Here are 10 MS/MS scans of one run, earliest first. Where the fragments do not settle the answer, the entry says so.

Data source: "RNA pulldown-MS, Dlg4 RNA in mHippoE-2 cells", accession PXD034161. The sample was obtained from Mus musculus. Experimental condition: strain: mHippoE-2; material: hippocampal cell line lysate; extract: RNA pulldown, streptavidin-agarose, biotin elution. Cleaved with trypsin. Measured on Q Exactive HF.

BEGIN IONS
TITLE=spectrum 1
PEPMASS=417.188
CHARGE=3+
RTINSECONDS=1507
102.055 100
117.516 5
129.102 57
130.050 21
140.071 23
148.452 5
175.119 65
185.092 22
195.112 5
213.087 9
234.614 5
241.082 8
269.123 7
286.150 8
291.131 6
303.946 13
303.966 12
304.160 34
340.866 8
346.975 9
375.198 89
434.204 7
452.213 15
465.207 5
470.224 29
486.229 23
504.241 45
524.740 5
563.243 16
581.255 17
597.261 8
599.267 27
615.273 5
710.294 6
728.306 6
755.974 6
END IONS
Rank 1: ETKEEEEAER
Conf.: good, 90%
Mods: none
Elemental formula: C49H80N14O24
Explained peaks: 102.055 (a1), 175.119 (y1), 213.087 (b2-H2O), 286.150 (y2-H2O), 304.160 (y2), 375.198 (y3), 470.224 (b4-H2O), 486.229 (y4-H2O), 504.241 (y4), 599.267 (b5-H2O), 615.273 (y5-H2O), 728.306 (b6-H2O)

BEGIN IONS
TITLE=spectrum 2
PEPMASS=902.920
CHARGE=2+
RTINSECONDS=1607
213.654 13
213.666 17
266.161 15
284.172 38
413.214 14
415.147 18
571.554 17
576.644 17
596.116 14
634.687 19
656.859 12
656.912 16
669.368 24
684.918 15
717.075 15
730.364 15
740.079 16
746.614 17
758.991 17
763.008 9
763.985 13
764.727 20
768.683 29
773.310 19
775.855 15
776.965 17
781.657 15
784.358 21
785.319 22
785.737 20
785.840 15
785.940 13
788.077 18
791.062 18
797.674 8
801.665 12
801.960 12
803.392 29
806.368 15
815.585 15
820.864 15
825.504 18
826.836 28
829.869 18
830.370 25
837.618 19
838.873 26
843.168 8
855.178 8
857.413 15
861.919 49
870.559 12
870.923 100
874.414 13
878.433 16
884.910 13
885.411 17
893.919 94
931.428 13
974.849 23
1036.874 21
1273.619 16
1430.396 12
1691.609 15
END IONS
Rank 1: ESESVDKVM[Oxidation]DQKEHK
Conf.: firm, 99%
Mods: oxidation on M9
Elemental formula: C73H121N21O30S
Explained peaks: 266.161 (y2-H2O), 284.172 (y2), 413.214 (y3), 415.147 (b4-H2O), 669.368 (y5), 730.364 (y12 2+), 820.864 (b14-H2O 2+), 829.869 (b14 2+), 830.370 (b14 2+ isotope), 870.923 (precursor-CH4SO 2+), 874.414 (b8), 893.919 (precursor-H2O 2+), 931.428 (y7), 1273.619 (y10)

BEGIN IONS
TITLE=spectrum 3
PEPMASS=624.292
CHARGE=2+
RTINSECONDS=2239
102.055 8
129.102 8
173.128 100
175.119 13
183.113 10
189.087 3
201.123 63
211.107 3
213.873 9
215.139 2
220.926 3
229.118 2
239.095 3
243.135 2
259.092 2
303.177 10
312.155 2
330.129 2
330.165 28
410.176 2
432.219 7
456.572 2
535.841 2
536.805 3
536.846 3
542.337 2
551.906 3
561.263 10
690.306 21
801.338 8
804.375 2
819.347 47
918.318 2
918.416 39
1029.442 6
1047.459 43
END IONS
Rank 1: SLEVEEEEQR
Conf.: firm, 99%
Mods: none
Elemental formula: C50H82N14O23
Explained peaks: 102.055 (Imm-E), 173.128 (a2), 175.119 (y1), 183.113 (b2-H2O), 201.123 (b2), 211.107 (internal-EV-H2O), 215.139 (internal-LE-CO), 229.118 (internal-EV), 243.135 (internal-LE), 259.092 (internal-EE), 303.177 (y2), 312.155 (b3-H2O), 330.165 (b3), 410.176 (y6 2+), 432.219 (y3), 561.263 (y4), 690.306 (y5), 801.338 (y6-H2O), 819.347 (y6), 918.416 (y7), 1029.442 (y8-H2O), 1047.459 (y8)

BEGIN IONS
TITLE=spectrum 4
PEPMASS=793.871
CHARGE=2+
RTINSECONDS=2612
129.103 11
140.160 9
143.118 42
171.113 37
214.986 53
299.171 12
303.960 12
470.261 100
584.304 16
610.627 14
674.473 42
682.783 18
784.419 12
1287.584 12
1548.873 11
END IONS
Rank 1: AVEDEQMTVNPPEK
Conf.: good, 90%
Mods: none
Elemental formula: C66H107N17O26S
Explained peaks: 129.103 (y1-H2O), 143.118 (a2), 171.113 (b2), 470.261 (y4), 584.304 (y5), 784.419 (y7), 1287.584 (y11)

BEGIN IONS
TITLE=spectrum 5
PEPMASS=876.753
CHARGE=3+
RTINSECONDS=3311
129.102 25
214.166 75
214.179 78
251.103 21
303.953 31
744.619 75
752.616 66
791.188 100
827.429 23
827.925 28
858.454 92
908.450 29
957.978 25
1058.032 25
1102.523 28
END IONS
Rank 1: [Gln->pyro-Glu]-QEADSSLVVKEEEVDEPEVKEEK
Conf.: tentative, 60%
Explained peaks: 129.102 (y1-H2O), 858.454 (y7), 908.450 (y15 2+), 957.978 (y16 2+), 1058.032 (y18 2+), 1102.523 (y9)

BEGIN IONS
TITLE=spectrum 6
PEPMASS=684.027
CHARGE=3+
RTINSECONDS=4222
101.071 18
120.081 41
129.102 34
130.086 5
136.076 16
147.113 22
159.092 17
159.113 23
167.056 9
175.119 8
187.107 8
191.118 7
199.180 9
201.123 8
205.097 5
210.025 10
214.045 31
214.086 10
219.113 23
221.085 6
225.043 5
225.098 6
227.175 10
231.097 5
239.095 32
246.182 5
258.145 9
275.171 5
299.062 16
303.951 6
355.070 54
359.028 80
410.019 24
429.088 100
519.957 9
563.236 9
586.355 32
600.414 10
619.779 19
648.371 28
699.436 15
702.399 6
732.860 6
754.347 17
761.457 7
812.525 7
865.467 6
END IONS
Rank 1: FM[Oxidation]SHSEFKDLILPTIQK
Conf.: good, 90%
Mods: oxidation on M2
Elemental formula: C94H148N22O27S
Explained peaks: 101.071 (Imm-Q), 120.081 (Imm-F), 129.102 (y1-H2O), 130.086 (y1-NH3), 147.113 (y1), 258.145 (y2-NH3), 275.171 (y2), 563.236 (b9 2+), 586.355 (y5), 619.779 (b10 2+), 699.436 (y6), 732.860 (b12 2+), 812.525 (y7)

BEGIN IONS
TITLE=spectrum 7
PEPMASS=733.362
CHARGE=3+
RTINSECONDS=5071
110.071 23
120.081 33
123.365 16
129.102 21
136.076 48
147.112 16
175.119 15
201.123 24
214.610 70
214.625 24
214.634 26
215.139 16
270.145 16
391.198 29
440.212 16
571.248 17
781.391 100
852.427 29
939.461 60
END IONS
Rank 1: ELM[Oxidation]GEEILGASLSAPLTC[Carbamidomethyl]YK
Conf.: good, 90%
Mods: oxidation on M3 and carbamidomethylation on C18
Elemental formula: C95H156N22O33S2
Explained peaks: 129.102 (y1-H2O), 136.076 (Imm-Y), 147.112 (y1), 201.123 (internal-SL), 215.139 (a2), 391.198 (y6 2+), 571.248 (y4), 781.391 (y6), 852.427 (y7), 939.461 (y8)

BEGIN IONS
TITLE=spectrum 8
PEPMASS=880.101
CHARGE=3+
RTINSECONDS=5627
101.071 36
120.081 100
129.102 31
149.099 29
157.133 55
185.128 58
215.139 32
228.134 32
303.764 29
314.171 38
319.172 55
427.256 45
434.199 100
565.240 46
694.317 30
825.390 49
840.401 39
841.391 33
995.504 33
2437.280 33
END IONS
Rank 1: AIELLMETAEVEQNGGLFIM[Oxidation]NGSR
Conf.: tentative, 60%
Explained peaks: 101.071 (Imm-Q), 120.081 (Imm-F), 157.133 (a2), 185.128 (b2), 228.134 (internal-GGL), 314.171 (b3), 319.172 (y3), 427.256 (b4), 825.390 (y15-NH3 2+), 840.401 (y7)

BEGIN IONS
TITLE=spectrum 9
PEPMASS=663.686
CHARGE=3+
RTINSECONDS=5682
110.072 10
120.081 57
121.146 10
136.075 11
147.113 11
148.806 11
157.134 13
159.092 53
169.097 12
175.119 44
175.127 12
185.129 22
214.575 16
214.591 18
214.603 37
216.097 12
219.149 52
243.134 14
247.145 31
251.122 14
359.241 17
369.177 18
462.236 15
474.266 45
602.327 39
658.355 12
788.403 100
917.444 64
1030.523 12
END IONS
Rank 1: VFTNPVVTTLEWQDALR
Conf.: firm, 99%
Mods: none
Elemental formula: C91H141N23O27
Explained peaks: 120.081 (Imm-F), 157.134 (internal-AL-CO), 159.092 (Imm-W), 175.119 (y1), 185.129 (internal-AL), 216.097 (internal-TN), 219.149 (a2), 243.134 (internal-LE), 247.145 (b2), 359.241 (y3), 462.236 (b4), 474.266 (y4), 602.327 (y5), 658.355 (b6), 788.403 (y6), 917.444 (y7), 1030.523 (y8)

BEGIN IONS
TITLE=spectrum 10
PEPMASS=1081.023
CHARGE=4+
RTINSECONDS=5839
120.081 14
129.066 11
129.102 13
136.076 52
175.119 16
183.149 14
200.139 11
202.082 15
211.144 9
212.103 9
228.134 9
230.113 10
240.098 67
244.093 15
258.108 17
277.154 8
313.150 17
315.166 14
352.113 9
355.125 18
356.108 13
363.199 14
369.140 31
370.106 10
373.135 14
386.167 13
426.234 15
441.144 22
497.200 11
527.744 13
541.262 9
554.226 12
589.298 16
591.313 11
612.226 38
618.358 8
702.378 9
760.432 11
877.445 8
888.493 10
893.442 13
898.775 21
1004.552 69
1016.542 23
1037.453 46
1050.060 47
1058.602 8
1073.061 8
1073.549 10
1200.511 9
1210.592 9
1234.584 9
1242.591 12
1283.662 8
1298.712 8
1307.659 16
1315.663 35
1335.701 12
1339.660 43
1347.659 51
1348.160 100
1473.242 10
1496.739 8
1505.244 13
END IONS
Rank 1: [Gln->pyro-Glu]-QQEQDPTNLYISNLPLSM[Oxidation]DEQELENM[Oxidation]LKPFGQVISTR
Conf.: good, 90%
Mods: cyclisation to pyroglutamate on the N-terminus, oxidation on M18 and oxidation on M26
Elemental formula: C186H294N48O66S2
Explained peaks: 120.081 (Imm-F), 136.076 (Imm-Y), 175.119 (y1), 212.103 (a2), 240.098 (b2), 313.150 (internal-PTN), 315.166 (internal-ISN), 352.113 (b3-NH3), 355.125 (internal-EQD-H2O), 363.199 (y3), 369.140 (b3), 373.135 (internal-EQD), 386.167 (internal-QEQ), 426.234 (internal-PTNL), 497.200 (b4), 589.298 (internal-PTNLY), 612.226 (b5), 702.378 (internal-PTNLYI), 760.432 (y7), 898.775 (y23 3+), 1004.552 (y9), 1037.453 (b9), 1200.511 (b10), 1210.592 (y21-CH4SO 2+), 1242.591 (y21 2+), 1315.663 (y23-CH4SO 2+), 1347.659 (y23 2+), 1348.160 (y23 2+ isotope)